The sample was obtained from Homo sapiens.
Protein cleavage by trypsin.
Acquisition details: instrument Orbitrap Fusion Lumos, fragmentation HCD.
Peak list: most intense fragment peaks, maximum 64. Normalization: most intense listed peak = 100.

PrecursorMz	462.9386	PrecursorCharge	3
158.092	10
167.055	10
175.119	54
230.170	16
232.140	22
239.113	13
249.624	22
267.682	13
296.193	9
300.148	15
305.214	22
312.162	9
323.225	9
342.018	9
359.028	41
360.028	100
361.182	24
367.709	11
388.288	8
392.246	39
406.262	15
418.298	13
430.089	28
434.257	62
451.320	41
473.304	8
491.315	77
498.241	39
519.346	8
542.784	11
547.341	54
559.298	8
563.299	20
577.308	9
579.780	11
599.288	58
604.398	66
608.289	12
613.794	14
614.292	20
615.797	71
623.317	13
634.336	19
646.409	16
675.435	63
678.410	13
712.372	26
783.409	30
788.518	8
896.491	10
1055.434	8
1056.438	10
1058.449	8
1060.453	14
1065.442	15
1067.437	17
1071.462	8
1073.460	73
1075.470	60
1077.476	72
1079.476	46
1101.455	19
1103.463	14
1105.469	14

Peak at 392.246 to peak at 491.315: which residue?
The step is 99.069; valine (V) has residue mass 99.068 and matches it.

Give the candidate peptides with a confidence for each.
[TMTpro]-SVLALTHEGR (confident)

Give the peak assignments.
491.32 b2; 604.40 b3; 675.44 b4; 599.29 y5; 175.12 y1; 498.24 y4; 392.25 b1; 783.41 y7; 712.37 y6; 361.18 y3; 305.21 tag ion; 249.62 y4(2+); 232.14 y2; 300.15 y5(2+); 158.09 y1-NH3; 896.49 y8; 788.52 b5; 473.30 b2-H2O

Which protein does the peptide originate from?
Prostaglandin F2 receptor negative regulator (PTGFRN, Q9P2B2), residues 195 to 204.

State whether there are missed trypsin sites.
It has none.

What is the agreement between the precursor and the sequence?
The calculated m/z comes out at 462.9390, for an error of -0.9 ppm.